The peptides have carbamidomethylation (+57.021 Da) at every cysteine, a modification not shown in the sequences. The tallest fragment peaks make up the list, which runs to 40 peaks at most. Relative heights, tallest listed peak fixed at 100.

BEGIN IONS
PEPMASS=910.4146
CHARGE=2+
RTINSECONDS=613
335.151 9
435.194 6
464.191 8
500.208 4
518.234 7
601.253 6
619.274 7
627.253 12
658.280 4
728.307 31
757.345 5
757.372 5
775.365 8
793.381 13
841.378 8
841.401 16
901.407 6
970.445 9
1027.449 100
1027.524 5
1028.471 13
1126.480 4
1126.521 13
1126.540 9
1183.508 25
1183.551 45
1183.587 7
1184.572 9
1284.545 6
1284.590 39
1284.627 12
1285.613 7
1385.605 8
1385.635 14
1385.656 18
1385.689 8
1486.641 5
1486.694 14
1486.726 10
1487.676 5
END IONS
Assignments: 1027.449 is y8, 1183.551 is y10, 1284.590 is y11, 728.307 is y5, 1486.694 is y13, 1385.635 is y12, 793.381 is b8, 1126.521 is y9, 627.253 is y4, 335.151 is y2, 970.445 is y7, 841.378 is y6, 464.191 is y3, 775.365 is b8-H2O, 518.234 is b5-H2O, 619.274 is b6-H2O, 435.194 is b4, 901.407 is precursor-H2O++
Top hit: VSM[+15.9949]TTTGVGEITYECR (confidence 99%)
Modifications: oxidation on M3; Molecular formula: C74H122N20O29S2; Calculated mass: 1818.8128 Da; Share of listed intensity explained: 64%; Backbone bonds with an ion: 12 of 15; Precursor neutral mass: 1818.815 Da

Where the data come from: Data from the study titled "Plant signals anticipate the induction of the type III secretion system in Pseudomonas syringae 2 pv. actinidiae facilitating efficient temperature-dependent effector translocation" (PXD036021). The material is from Pseudomonas syringae. Culture supernatants concentrated (3 kDa), acetone precipitated, solubilized in urea/thiourea/CHAPS, trypsin digested; micro-LC C18, TripleTOF 5600+, DDA and DIA (SWATH) label-free. Sample conditions: material: culture supernatant (secretome); medium: hrp-inducing minimal medium (HIM). Proteolytic enzyme: trypsin. Instrument = TripleTOF 5600.